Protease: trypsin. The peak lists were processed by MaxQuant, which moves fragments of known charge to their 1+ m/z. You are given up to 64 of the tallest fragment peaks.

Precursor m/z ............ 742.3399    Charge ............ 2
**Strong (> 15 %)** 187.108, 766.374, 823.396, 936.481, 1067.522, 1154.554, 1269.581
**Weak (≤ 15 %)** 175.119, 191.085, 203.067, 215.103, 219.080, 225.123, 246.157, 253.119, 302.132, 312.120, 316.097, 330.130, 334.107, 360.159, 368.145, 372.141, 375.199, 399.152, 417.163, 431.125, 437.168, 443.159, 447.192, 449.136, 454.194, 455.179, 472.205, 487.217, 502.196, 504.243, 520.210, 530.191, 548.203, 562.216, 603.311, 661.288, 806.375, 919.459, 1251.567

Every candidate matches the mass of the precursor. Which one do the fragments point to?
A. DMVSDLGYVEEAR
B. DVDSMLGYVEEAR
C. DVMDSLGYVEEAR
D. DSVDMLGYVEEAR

The peptide is DVDSMLGYVEEAR (B). Match counts for b and y ions: 10 for A, 16 for B, 12 for C and 14 for D.

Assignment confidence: 99%
Ion assignments: 823.396 -> y7, 936.481 -> y8, 1269.581 -> y11, 187.108 -> a2, 1154.554 -> y10, 1067.522 -> y9, 766.374 -> y6, 215.103 -> b2, 603.311 -> y5, 399.152 -> b4-H2O, 417.163 -> b4, 330.130 -> b3, 504.243 -> y4, 246.157 -> y2, 316.097 -> DSM-H2O internal, 375.199 -> y3, 530.191 -> b5-H2O, 175.119 -> y1, 334.107 -> DSM internal, 203.067 -> DS internal, 1251.567 -> y11-H2O, 548.203 -> b5, 447.192 -> DSML internal, 219.080 -> SM internal, 806.375 -> y7-NH3, 312.120 -> b3-H2O, 520.210 -> a5, 661.288 -> b6, 919.459 -> y8-NH3, 191.085 -> SM-CO internal, 487.217 -> y4-NH3, 302.132 -> a3